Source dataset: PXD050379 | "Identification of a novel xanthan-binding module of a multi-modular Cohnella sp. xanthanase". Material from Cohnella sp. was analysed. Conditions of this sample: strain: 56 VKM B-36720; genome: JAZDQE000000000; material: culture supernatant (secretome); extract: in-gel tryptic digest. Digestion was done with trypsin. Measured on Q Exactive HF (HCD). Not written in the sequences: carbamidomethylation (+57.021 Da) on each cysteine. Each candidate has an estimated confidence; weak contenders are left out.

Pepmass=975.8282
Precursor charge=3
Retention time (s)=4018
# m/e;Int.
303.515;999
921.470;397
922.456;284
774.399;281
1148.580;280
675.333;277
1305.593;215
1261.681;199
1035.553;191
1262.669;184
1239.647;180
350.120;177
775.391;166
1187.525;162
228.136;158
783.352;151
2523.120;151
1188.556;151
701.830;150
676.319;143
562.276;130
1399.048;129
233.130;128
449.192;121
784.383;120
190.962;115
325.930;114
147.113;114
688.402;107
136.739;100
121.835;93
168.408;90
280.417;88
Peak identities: 147.113 (y1 +K) | 675.333 (y6) | 774.399 (y7 +V) | 921.470 (y8 +F) | 1261.681 (y11 +INL) | 350.120 (b3 +AMM(+15.99)) | 449.192 (b4 +V) | 562.276 (b5 +L) | 676.319 (b6 +N) | 1305.593 (b11) | 701.830 (b12²⁺ +P) | 783.352 (b13²⁺ +Y) | 228.136 (int LN)
Candidate peptides:
1. AMM(+15.99)VLNYLHTDPYVINLFVNGIEDK - possible
2. AM(+15.99)MVLNYLHTDPYVINLFVNGIEDK - possible
Positional isomers that this scan does not fully resolve.
Observed mass: 2924.463 Da